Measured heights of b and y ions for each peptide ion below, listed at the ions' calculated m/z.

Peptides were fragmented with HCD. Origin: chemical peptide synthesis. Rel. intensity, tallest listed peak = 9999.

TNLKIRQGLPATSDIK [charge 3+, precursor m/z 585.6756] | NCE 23
147.113 <1100> "y1"
216.098 <1500> "b2"
260.197 <6899> "y2"
329.182 <600> "b3"
363.735 <200> "b6^2+"
366.200 <1500> "y7^2+"
456.275 <100> "b8^2+"
512.817 <2600> "b9^2+"
561.343 <200> "b10^2+"
563.304 <200> "y5"
570.361 <100> "b5"
593.333 <500> "y11^2+"
596.862 <300> "b11^2+"
634.341 <100> "y6"
647.385 <200> "b12^2+"
649.875 <1300> "y12^2+"
713.922 <1700> "y13^2+"
726.462 <200> "b6"
731.393 <2600> "y7"
748.415 <9999> "b14^2+"
770.464 <1800> "y14^2+"
804.957 <900> "b15^2+"
1024.626 <700> "b9"

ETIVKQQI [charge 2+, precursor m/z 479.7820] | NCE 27
132.102 <5424> "y1"
231.098 <1694> "b2"
364.737 <847> "y6^2+"
414.235 <2712> "b7^2+"
443.250 <1864> "b4"
516.314 <9999> "y4"
615.382 <7118> "y5"
728.466 <4067> "y6"
827.462 <3559> "b7"

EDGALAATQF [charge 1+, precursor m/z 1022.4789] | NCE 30
294.145 <3501> "y2"
302.098 <1875> "b3"
373.135 <9999> "b4"
395.193 <2749> "y3"
486.219 <4624> "b5"
557.257 <6874> "b6"
628.294 <2375> "b7"
650.351 <1625> "y6"

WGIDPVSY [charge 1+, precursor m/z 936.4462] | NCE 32
182.081 <700> "y1"
269.113 <3401> "y2"
357.192 <900> "b3"
368.182 <600> "y3"
465.234 <9999> "y4"
472.219 <4599> "b4"
569.272 <1400> "b5"
580.261 <400> "y5"
668.340 <2800> "b6"
755.372 <1400> "b7"

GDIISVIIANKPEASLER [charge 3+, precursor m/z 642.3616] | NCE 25
286.140 <1899> "b3"
399.224 <600> "b4"
401.209 <300> "y7^2+"
465.256 <200> "y8^2+"
486.256 <200> "b5"
522.278 <600> "y9^2+"
557.796 <1400> "y10^2+"
585.324 <300> "b6"
614.338 <2300> "y11^2+"
670.880 <4699> "y12^2+"
698.408 <200> "b7"
720.414 <1899> "y13^2+"
754.920 <100> "b15^2+"
763.930 <9999> "y14^2+"
801.410 <1400> "y7"
820.473 <4199> "y15^2+"
877.015 <300> "y16^2+"
1114.585 <300> "y10"

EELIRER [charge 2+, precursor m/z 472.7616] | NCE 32
175.119 <9999> "y1"
259.092 <5097> "b2"
287.177 <400> "y4^2+"
304.162 <2199> "y2"
343.719 <7402> "y5^2+"
372.177 <1100> "b3"
408.240 <7299> "y6^2+"
460.263 <800> "y3"
573.347 <1200> "y4"
641.362 <1899> "b5"
686.431 <900> "y5"
770.404 <3000> "b6"

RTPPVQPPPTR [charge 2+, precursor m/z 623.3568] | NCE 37
175.119 <6601> "y1"
258.156 <3200> "b2"
276.167 <600> "y2"
340.198 <1200> "b6^2+"
355.209 <200> "b3"
373.219 <200> "y3"
388.724 <800> "b7^2+"
446.256 <200> "y8^2+"
470.272 <600> "y4"
494.782 <4899> "y9^2+"
545.306 <200> "y10^2+"
551.330 <1800> "b5"
567.325 <4899> "y5"
679.389 <7099> "b6"
695.383 <700> "y6"
776.441 <800> "b7"
794.452 <400> "y7"
891.505 <2099> "y8"
970.547 <200> "b9"
988.557 <9999> "y9"
1071.595 <1600> "b10"
1089.605 <3401> "y10"

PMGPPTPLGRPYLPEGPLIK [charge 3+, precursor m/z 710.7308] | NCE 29
147.113 <1300> "y1"
229.101 <2500> "b2"
260.197 <800> "y2"
286.122 <1700> "b3"
383.175 <300> "b4"
470.334 <300> "y4"
502.771 <300> "b10^2+"
527.355 <900> "y5"
670.390 <200> "y12^2+"
689.371 <800> "b13^2+"
753.451 <1000> "y7"
775.459 <2700> "y14^2+"
825.983 <800> "y15^2+"
830.929 <900> "b16^2+"
874.509 <4099> "y16^2+"
923.035 <3000> "y17^2+"
935.998 <500> "b18^2+"
951.546 <9999> "y18^2+"
992.540 <200> "b19^2+"
1017.066 <3100> "y19^2+"
1126.651 <400> "y10"
1377.735 <300> "b13"
1549.910 <200> "y14"

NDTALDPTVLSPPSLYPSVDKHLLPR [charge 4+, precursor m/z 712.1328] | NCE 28
175.119 <100> "y1"
230.077 <1100> "b2"
272.172 <300> "y2"
318.203 <700> "y5^2+"
331.125 <500> "b3"
382.250 <300> "y6^2+"
385.256 <300> "y3"
402.162 <600> "b4"
515.246 <500> "b5"
541.307 <500> "y14^3+"
573.658 <7201> "y15^3+"
581.341 <800> "y10^2+"
602.668 <300> "y16^3+"
630.273 <1000> "b6"
635.399 <400> "y5"
640.363 <100> "y17^3+"
662.872 <400> "y11^2+"
719.414 <300> "y12^2+"
739.419 <300> "y20^3+"
762.930 <500> "y13^2+"
763.494 <400> "y6"
811.457 <3300> "y14^2+"
828.373 <700> "b8"
859.983 <9999> "y15^2+"
878.521 <200> "y7"
903.499 <3100> "y16^2+"
927.442 <1600> "b9"
960.041 <1300> "y17^2+"
1009.575 <200> "y18^2+"
1040.526 <300> "b10"
1060.099 <100> "y19^2+"
1108.625 <200> "y20^2+"
1127.558 <400> "b11"
1161.674 <1600> "y10"
1324.737 <400> "y11"
1524.853 <100> "y13"
1621.906 <100> "y14"

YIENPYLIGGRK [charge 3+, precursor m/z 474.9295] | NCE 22
265.674 <200> "y5^2+"
277.155 <1200> "b2"
417.257 <700> "y4"
452.274 <1000> "y8^2+"
509.296 <1000> "y9^2+"
520.240 <200> "b4"
530.341 <700> "y5"
573.817 <9999> "y10^2+"
617.293 <300> "b5"
630.359 <1899> "y11^2+"
643.425 <400> "y6"
780.356 <200> "b6"
893.440 <100> "b7"
903.541 <100> "y8"

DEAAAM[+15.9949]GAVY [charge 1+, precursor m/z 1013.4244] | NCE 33
182.081 <200> "y1"
245.077 <3899> "b2"
281.150 <600> "y2"
316.114 <9999> "b3"
387.151 <7900> "b4"
458.188 <6899> "b5"
556.244 <600> "y5"
605.224 <1700> "b6"
662.245 <4599> "b7"
733.282 <3401> "b8"
832.351 <300> "b9"